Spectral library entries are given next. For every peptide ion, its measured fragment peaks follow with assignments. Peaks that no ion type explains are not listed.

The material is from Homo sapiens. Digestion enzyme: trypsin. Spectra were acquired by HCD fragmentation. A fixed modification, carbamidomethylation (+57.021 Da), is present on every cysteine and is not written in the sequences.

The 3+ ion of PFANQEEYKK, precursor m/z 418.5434
101.071   20 [Q immonium]
102.055   76 [E immonium]
120.080   77 [F immonium]
129.102   100 [y1-H2O]
130.086   21 [y1-NH3]
136.075   33 [Y immonium]
147.113   29 [y1]
217.133   61 [a2]
245.128   32 [b2]
275.210   30 [y2]
316.165   34 [b3]
430.213   29 [b4]
438.276   29 [y3]
567.310   30 [y4]
Conf.: 99%

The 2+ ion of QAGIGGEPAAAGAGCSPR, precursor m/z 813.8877
169.096   3 [internal PA]
172.108   6 [a2]
175.119   6 [y1]
182.092   3 [b2-H2O]
183.076   3 [b2-NH3]
200.102   12 [b2]
239.114   7 [b3-H2O]
240.134   21 [internal PAA]
244.092   5 [internal GGE]
257.124   12 [b3]
272.171   6 [y2]
342.212   6 [a4]
352.197   6 [b4-H2O]
353.182   8 [b4-NH3]
359.202   5 [y3]
370.206   6 [b4]
410.203   13 [b5-NH3]
439.229   6 [internal PAAAGA]
467.226   10 [b6-NH3]
507.741   12 [y11++]
576.251   9 [y5]
595.283   12 [b7-H2O]
596.272   5 [b7-NH3]
613.290   6 [b7]
704.311   18 [y7]
775.353   20 [y8]
781.393   5 [b9]
804.878   34 [precursor-H2O++]
846.385   14 [y9]
1014.477   100 [y11]
1091.516   2 [b14-NH3]
1200.540   12 [y13]
1257.568   35 [y14]
Conf.: 99%

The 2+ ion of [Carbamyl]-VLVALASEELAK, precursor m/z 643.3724
129.102   4 [y1-H2O]
143.082   38 [b1]
143.118   2 [internal VA-CO]
147.113   6 [y1]
157.134   4 [internal AL-CO]
171.113   3 [internal VA]
185.128   5 [internal AL]
185.165   11 [internal LV-CO]
200.139   2 [y2-H2O]
213.160   12 [internal LV]
217.082   6 [internal SE]
218.150   11 [y2]
228.171   6 [a2]
256.166   100 [b2]
259.093   3 [internal EE]
284.197   9 [internal LVA]
288.119   2 [internal ASE]
314.171   2 [internal ELA]
327.239   4 [a3]
331.234   14 [y3]
346.124   13 [internal SEE]
355.234   62 [b3]
372.176   4 [internal EEL]
401.203   3 [internal LASE]
417.162   9 [internal ASEE]
426.271   32 [b4]
442.267   6 [y4-H2O]
459.208   6 [internal SEEL]
460.276   12 [y4]
539.354   5 [b5]
589.319   8 [y5]
610.393   4 [b6]
658.343   2 [y6-H2O]
676.351   22 [y6]
729.378   3 [y7-H2O]
747.388   32 [y7]
842.462   3 [y8-H2O]
860.472   30 [y8]
913.505   4 [y9-H2O]
931.509   53 [y9]
955.509   3 [b9]
1030.578   13 [y10]
1068.591   3 [b10]
1143.662   6 [y11]
Conf.: 99%

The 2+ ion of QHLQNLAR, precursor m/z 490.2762
101.071   3 [a1]
110.072   11 [H immonium]
112.087   2 [R-NH3 immonium]
158.093   3 [y1-NH3]
175.120   18 [y1]
229.128   2 [y2-NH3]
246.155   7 [y2]
248.114   20 [b2-H2O]
249.098   70 [b2-NH3]
251.151   2 [internal HL]
266.125   7 [b2]
359.241   6 [y3]
361.197   4 [b3-H2O]
362.182   15 [b3-NH3]
379.210   6 [b3]
426.247   18 [y7++]
473.288   20 [y4]
481.271   100 [precursor-H2O++]
584.314   8 [y5-NH3]
601.342   42 [y5]
603.303   2 [b5-H2O]
604.285   4 [b5-NH3]
697.403   3 [y6-NH3]
714.426   70 [y6]
717.368   3 [b6-NH3]
787.430   3 [b7-H2O]
851.481   2 [y7]
Conf.: 99%

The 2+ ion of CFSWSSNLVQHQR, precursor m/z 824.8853
120.081   21 [F immonium]
133.043   13 [a1]
159.092   15 [W immonium]
175.119   39 [y1]
280.111   97 [a2]
303.177   26 [y2]
308.106   47 [b2]
377.127   40 [b3-H2O]
395.137   68 [b3]
440.236   44 [y3]
551.268   9 [y4-NH3]
568.294   61 [y4]
662.827   10 [y11-NH3++]
667.364   41 [y5]
671.332   22 [y11++]
780.449   26 [y6]
815.880   13 [precursor-H2O++]
816.377   21 [precursor-NH3++]
894.491   27 [y7]
981.522   49 [y8]
1051.521   11 [y9-NH3]
1068.551   100 [y9]
1254.632   38 [y10]
1341.663   55 [y11]
Conf.: 99%